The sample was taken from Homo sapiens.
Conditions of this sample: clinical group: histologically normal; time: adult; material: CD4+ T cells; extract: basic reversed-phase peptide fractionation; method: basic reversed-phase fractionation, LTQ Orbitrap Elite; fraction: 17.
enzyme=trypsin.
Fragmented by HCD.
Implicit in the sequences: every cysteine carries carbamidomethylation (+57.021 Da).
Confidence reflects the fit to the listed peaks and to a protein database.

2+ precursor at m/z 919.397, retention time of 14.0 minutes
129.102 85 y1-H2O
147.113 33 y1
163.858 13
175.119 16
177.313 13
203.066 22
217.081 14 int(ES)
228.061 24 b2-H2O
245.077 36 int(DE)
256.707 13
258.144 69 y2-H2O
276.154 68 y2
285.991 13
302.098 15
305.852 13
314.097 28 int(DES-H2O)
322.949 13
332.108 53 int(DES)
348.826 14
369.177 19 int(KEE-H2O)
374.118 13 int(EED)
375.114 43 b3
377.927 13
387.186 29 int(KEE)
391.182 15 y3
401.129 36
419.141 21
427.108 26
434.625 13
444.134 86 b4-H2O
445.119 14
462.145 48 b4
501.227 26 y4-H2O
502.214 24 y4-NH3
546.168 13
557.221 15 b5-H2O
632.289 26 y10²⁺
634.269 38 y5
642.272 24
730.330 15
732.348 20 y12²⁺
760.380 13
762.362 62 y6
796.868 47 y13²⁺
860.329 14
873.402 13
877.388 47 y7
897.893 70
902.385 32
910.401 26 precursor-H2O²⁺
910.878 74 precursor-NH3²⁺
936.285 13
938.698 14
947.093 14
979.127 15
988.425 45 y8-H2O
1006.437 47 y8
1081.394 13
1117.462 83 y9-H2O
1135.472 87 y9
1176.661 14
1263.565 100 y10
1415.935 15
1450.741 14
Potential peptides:
1. [Carbamyl]-SDESIKEEDKDQDEK	99%
Mods: carbamylation on the N-terminus
Molecular formula: C72H116N20O36
Monoisotopic mass: 1836.7861 Da
From protein: DNA (cytosine-5)-methyltransferase 1 (DNMT1, P26358)
Location: 189-203
Taxon: Homo sapiens
Measured neutral mass: 1836.779 Da